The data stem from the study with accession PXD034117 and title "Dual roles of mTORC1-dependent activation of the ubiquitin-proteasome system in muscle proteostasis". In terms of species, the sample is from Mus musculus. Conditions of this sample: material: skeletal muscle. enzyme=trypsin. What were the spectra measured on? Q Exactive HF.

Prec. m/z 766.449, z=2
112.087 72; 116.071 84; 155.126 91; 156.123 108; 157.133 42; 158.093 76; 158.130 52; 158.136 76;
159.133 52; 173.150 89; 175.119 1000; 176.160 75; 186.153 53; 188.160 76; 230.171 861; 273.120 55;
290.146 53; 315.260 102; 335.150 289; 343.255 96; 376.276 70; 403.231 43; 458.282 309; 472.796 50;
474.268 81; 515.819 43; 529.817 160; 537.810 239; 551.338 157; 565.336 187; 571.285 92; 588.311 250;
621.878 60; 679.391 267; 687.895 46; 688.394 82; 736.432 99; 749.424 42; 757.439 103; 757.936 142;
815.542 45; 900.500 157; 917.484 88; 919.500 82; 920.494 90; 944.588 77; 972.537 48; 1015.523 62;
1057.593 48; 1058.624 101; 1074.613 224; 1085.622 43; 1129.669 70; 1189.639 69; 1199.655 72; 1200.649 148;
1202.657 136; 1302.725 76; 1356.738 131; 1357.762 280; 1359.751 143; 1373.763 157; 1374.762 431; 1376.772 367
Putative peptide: (tmt)-LDK(tmt)ENAIDR [low, 50%] / (tmt)-LDK(tmt)ENALDR [low, 50%]
Leucine and isoleucine cannot be told apart here.
Neutral mass: 1530.883 Da
Peak identities for the first candidate: [(112.087, "imm R-NH3"), (158.093, "y1-NH3"), (175.119, "y1"), (230.171, "intact tag"), (273.120, "y2-NH3"), (290.146, "y2"), (315.260, "a1"), (343.255, "b1"), (403.231, "y3"), (458.282, "b2"), (472.796, "b4^2+"), (474.268, "y4"), (529.817, "b5^2+"), (537.810, "y7^2+"), (565.336, "b6^2+"), (571.285, "y5-NH3"), (588.311, "y5"), (621.878, "b7^2+"), (679.391, "b8^2+"), (757.439, "parent-H2O^2+"), (757.936, "parent-NH3^2+"), (815.542, "b3"), (944.588, "b4"), (1057.593, "y7-NH3"), (1058.624, "b5"), (1074.613, "y7"), (1129.669, "b6"), (1189.639, "y8")]